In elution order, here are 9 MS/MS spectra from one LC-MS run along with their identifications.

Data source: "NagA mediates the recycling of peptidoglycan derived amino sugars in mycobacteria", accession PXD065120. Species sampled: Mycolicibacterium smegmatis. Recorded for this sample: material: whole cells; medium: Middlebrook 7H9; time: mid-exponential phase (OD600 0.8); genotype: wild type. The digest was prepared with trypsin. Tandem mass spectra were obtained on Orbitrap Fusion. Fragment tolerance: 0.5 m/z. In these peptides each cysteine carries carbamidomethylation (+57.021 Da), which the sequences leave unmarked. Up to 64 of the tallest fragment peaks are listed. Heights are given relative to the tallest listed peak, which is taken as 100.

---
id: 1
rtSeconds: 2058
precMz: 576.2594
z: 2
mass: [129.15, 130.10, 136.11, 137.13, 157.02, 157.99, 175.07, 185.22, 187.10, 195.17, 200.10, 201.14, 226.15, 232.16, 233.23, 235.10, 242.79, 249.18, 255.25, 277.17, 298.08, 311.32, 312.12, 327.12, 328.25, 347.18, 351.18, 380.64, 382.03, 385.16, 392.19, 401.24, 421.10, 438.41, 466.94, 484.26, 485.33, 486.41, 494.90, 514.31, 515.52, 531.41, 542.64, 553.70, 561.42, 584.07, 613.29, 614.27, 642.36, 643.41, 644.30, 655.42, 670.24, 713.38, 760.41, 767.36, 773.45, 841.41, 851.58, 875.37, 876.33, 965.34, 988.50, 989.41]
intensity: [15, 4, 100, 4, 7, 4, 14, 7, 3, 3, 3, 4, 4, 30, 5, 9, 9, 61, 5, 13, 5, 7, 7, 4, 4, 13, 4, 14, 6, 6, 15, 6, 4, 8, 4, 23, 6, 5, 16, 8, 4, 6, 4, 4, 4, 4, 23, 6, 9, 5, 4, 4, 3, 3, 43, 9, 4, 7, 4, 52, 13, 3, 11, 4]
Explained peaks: y1 at 175.07 | y2 at 232.16 | y4^2 at 242.79 | a2 at 249.18 | b2 at 277.17 | y3 at 347.18 | y6^2 at 380.64 | b3 at 392.19 | y4 at 484.26 | y4 isotope at 485.33 | y8^2 at 494.90 | y5 at 613.29 | y5 isotope at 614.27 | y6 at 760.41 | y7 at 875.37 | y7 isotope at 876.33 | y8 at 988.50 | y8 isotope at 989.41
Top candidate: YLDFEHDGR
ID confidence: 99%
Could also be: none in contention
Cleavages seen: 8 of 8

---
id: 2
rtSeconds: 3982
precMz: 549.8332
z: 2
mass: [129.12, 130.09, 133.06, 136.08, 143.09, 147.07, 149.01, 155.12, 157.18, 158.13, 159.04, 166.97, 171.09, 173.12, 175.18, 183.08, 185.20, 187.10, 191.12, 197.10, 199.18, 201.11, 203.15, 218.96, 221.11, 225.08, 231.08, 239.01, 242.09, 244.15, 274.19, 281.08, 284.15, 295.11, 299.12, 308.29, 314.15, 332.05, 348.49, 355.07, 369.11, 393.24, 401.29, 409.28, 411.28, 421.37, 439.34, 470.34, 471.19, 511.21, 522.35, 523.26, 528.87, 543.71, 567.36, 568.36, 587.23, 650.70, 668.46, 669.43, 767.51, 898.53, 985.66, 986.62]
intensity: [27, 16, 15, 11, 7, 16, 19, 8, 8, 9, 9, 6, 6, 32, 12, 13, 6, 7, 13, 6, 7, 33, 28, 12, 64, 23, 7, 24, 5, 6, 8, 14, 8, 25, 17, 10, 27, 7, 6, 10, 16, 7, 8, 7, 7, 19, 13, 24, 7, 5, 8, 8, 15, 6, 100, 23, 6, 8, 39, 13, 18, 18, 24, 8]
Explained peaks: y1-18 at 129.12 | y1 at 147.07 | a2 at 173.12 | b2-18 at 183.08 | b2 at 201.11 | y2-18 at 242.09 | y5^2 at 284.15 | b3-18 at 314.15 | b3 at 332.05 | y4 at 470.34 | y4 isotope at 471.19 | y5 at 567.36 | y5 isotope at 568.36 | y6 at 668.46 | y6 isotope at 669.43 | y7 at 767.51 | y8 at 898.53 | y9 at 985.66 | y9 isotope at 986.62
Top candidate: ISMVTPPLIK
ID confidence: 99%
Could also be: none in contention
Cleavages seen: 7 of 9

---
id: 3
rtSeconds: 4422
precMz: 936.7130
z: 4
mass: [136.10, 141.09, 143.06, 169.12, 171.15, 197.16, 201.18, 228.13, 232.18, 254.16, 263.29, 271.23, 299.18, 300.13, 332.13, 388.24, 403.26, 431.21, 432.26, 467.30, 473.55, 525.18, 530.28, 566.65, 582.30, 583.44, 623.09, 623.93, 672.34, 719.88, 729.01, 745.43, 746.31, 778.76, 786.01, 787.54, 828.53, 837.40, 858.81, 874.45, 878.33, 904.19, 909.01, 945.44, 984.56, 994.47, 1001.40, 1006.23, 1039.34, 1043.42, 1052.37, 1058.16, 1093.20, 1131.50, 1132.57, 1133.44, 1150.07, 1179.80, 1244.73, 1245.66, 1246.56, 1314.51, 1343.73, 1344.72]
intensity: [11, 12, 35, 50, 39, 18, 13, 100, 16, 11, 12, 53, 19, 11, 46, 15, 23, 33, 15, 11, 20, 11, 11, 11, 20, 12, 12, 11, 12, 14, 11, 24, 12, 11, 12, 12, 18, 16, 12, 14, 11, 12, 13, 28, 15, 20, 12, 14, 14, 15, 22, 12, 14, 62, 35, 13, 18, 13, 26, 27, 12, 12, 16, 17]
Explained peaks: Y immonium at 136.10 | a2 at 143.06 | b2 at 171.15 | b3 at 228.13 | y2 at 232.18 | y5^2 at 263.29 | a4 at 271.23 | b4 at 299.18 | y4 at 388.24 | b6 at 467.30 | y5 at 525.18 | y6 at 582.30 | y13^2 at 672.34 | y7 at 745.43 | y7 isotope at 746.31 | b9 at 828.53 | y8 at 874.45 | y9 at 945.44 | y11 at 1131.50 | y11 isotope at 1132.57 | y22^2 at 1179.80 | y12 at 1244.73 | y13 at 1343.73
Top candidate: GLGAPAYVVTSTGPDHDKEFSATVVIGEAEYGHGVGR
ID confidence: 99%
Could also be: none in contention
Cleavages seen: 16 of 36
Taxon: Mycolicibacterium smegmatis

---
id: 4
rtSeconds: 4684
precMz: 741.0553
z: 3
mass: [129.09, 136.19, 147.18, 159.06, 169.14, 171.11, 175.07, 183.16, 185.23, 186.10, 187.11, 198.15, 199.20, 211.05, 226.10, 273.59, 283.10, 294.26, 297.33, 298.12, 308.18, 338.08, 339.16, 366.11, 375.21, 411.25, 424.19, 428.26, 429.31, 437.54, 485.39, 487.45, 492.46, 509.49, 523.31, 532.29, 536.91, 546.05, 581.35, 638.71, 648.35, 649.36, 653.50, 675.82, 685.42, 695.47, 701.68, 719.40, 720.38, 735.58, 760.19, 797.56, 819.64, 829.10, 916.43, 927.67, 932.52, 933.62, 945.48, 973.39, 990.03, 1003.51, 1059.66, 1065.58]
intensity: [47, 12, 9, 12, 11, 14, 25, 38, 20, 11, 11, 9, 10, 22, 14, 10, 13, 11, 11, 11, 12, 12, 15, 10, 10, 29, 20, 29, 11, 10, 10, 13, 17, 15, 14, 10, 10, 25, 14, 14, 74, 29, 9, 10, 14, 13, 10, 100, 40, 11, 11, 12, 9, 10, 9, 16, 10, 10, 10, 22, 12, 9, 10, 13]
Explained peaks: b2 at 129.09 | Y immonium at 136.19 | W immonium at 159.06 | y1 at 175.07 | a3 at 198.15 | b3 at 226.10 | b4 at 339.16 | y4-17 at 411.25 | y4 at 428.26 | y4 isotope at 429.31 | b6 at 523.31 | y6 at 648.35 | y6 isotope at 649.36 | y7 at 719.40 | y7 isotope at 720.38 | y9 at 932.52 | y10 at 1003.51
Top candidate: GAPLLAVHAWSDANVAGYPGVR
ID confidence: 99%
Could also be: none in contention
Cleavages seen: 10 of 21

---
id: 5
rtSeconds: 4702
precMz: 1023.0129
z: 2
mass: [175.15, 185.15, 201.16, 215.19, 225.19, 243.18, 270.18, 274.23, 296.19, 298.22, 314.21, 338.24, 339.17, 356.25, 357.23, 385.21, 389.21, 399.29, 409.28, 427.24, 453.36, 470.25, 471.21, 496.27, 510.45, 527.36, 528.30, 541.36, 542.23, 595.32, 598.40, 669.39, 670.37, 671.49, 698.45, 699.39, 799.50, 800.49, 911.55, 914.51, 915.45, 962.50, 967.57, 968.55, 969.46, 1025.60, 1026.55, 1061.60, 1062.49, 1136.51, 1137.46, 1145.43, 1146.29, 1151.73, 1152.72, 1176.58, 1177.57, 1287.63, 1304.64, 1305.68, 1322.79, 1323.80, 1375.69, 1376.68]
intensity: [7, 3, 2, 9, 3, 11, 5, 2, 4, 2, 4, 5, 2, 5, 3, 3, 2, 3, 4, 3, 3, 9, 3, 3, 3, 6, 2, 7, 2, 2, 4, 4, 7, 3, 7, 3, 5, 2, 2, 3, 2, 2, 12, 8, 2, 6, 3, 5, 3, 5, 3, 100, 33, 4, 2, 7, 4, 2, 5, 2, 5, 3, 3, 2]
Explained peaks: y1 at 175.15 | a2 at 185.15 | y2-18 at 270.18 | b3-18 at 296.19 | b3 at 314.21 | a4 at 385.21 | y3 at 389.21 | b5-18 at 496.27 | b6-18 at 595.32 | a7 at 698.45 | y8 at 962.50
Top candidate: DPTVTVLIEDGHTYDTLR
ID confidence: 90%
Could also be: none in contention
Cleavages seen: 4 of 17
Taxon: Mycolicibacterium smegmatis

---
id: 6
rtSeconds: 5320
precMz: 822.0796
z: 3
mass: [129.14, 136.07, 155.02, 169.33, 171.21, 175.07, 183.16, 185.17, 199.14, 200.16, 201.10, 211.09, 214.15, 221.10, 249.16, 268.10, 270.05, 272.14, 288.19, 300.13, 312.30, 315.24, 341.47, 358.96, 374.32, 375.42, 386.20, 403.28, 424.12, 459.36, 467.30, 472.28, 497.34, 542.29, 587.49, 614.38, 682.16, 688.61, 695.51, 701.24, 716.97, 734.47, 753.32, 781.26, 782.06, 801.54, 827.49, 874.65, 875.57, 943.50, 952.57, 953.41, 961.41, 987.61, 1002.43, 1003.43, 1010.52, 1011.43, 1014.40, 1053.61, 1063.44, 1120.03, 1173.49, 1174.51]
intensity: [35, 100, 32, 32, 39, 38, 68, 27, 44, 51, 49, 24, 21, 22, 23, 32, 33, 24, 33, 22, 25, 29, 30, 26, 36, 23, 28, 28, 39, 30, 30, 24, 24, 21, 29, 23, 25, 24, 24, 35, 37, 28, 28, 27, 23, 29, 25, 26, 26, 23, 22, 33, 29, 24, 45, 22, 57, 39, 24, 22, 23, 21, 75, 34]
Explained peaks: y1-18 at 129.14 | Y immonium at 136.07 | y3^2 at 183.16 | b2 at 214.15 | b3 at 315.24 | b5-18 at 467.30 | y11^2 at 587.49 | a10 at 952.57 | y9 at 953.41 | y10 at 1010.52 | y10 isotope at 1011.43 | a11 at 1053.61 | y11 at 1173.49 | y11 isotope at 1174.51
Top candidate: VNTVAPGLIDTPIYGEGEGSEAFK
ID confidence: 90%
Could also be: none in contention
Cleavages seen: 6 of 23

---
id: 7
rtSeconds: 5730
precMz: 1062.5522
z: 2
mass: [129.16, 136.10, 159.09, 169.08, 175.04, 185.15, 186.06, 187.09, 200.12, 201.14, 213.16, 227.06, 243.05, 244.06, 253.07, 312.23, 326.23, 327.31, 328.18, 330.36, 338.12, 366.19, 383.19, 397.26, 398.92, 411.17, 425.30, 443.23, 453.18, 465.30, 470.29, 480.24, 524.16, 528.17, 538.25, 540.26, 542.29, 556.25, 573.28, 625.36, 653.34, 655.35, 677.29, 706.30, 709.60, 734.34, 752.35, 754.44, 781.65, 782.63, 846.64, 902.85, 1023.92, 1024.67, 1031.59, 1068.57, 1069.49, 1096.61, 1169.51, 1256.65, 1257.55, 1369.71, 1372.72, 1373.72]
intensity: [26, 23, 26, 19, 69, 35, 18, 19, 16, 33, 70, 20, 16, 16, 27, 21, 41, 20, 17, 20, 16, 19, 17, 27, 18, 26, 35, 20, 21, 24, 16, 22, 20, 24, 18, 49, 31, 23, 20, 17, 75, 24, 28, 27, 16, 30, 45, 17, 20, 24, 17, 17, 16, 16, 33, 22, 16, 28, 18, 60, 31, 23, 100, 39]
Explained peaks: b2 or y1 at 175.04 | a4 at 397.26 | b4 at 425.30 | y4 at 480.24 | b5 at 540.26 | a6 at 625.36 | b6 at 653.34 | y6 at 706.30 | b7-18 at 734.34 | b7 at 752.35 | y9 at 1031.59 | y12 at 1372.72 | y12 isotope at 1373.72
Top candidate: SSIHDLVPEDILVPEGFTR
ID confidence: 90%
Could also be: VLLVDDVISTGGSTEIAYDR isolated at M+1 (confidence 5%)
The fragments do not clearly separate these candidates.
Cleavages seen: 7 of 18

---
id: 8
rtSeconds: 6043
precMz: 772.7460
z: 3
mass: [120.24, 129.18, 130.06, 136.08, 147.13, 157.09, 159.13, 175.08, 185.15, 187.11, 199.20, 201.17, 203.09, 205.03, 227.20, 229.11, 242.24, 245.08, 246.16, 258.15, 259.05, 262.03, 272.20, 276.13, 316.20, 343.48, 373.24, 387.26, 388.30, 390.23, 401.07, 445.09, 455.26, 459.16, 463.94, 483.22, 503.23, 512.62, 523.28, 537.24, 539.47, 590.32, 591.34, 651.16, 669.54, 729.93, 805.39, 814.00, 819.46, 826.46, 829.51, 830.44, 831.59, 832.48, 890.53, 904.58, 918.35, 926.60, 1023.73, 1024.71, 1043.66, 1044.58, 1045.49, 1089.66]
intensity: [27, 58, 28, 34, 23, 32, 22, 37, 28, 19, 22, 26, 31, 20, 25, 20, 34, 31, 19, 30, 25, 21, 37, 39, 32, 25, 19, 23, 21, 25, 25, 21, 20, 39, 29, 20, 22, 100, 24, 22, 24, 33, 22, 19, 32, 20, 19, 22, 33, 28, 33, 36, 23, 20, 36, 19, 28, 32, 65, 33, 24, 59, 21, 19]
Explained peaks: y1-18 at 129.18 | y1 at 147.13 | y2-17 at 201.17 | b2-18 at 258.15 | b2 at 276.13 | b3-17 at 373.24 | y4 at 388.30 | b3 at 390.23 | y10^2 at 463.94 | y11^2 at 512.62 | b5 at 590.32 | b8 at 805.39 | y9 at 829.51 | b9 at 918.35 | y10 at 926.60 | y11 at 1023.73 | y11 isotope at 1024.71
Top candidate: FQNAESAGIVEFPPAGTLVGIAK
ID confidence: 90%
Could also be: none in contention
Cleavages seen: 10 of 22
Taxon: Mycolicibacterium smegmatis

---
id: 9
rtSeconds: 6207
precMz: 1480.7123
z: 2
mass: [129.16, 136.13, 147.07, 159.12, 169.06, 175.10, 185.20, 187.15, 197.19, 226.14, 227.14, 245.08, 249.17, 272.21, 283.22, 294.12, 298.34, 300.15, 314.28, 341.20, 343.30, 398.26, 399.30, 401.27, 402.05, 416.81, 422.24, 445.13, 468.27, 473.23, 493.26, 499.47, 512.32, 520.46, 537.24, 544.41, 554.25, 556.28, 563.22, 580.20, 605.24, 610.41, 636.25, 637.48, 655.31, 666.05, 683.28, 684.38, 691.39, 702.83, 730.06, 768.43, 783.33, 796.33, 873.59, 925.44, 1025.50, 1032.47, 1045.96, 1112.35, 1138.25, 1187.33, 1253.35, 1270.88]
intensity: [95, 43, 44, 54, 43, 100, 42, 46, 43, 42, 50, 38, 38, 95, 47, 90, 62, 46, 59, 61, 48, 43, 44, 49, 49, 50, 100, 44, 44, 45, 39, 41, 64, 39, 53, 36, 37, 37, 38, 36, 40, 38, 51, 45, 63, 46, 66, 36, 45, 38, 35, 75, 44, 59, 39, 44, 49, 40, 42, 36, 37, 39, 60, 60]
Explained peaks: y1 at 147.07 | W immonium at 159.12 | y2 at 294.12 | y3 at 422.24 | y4 at 537.24 | y5 at 636.25 | b7 at 683.28 | b7 isotope at 684.38 | b8 at 796.33 | b11 at 1025.50
Top candidate: ATSGDNHLGGDDWDDRIVTWLVDKFK
ID confidence: 90%
Could also be: none in contention
Cleavages seen: 8 of 25
Taxon: Mycolicibacterium smegmatis